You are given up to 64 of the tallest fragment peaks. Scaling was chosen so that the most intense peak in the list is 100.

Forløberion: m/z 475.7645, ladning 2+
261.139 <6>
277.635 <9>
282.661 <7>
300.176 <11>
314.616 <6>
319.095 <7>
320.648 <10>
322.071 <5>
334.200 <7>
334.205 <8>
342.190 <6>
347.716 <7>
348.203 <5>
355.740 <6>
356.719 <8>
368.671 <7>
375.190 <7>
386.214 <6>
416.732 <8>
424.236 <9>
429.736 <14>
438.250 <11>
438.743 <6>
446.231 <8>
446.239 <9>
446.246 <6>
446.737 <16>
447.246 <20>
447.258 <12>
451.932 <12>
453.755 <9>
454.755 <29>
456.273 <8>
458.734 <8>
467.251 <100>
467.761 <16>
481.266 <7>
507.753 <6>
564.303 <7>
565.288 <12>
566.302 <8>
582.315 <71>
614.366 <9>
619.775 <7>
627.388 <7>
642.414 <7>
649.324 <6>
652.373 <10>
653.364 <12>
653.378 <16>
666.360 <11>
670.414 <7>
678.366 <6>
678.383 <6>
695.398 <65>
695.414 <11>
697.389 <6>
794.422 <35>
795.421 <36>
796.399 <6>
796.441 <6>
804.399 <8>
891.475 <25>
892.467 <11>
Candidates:
1. RQGRTLYG | 99%
Mods: none; Elemental formula: C40H67N15O12; Explained intensity: 46%; Backbone bonds with an ion: 6 of 7; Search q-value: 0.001; Stretches of unproven order: R4-T5
Labelled peaks:
300.176 → b5(2+)
342.190 → b3
347.716 → b6-H2O(2+)
348.203 → b6-NH3(2+)
356.719 → b6(2+)
429.736 → b7-NH3(2+)
438.250 → b7(2+)
467.251 → precursor-NH3(2+)
481.266 → b4-NH3
582.315 → b5-NH3
649.324 → y6-NH3
666.360 → y6
695.398 → b6-NH3
794.422 → y7
795.421 → y7+i

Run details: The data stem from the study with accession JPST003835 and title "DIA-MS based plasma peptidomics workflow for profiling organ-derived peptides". Organism: Mus musculus. Experimental condition: material: liver; extract: endogenous peptide extract. Proteolytic digestion was not part of the sample preparation. The spectra were recorded on timsTOF HT.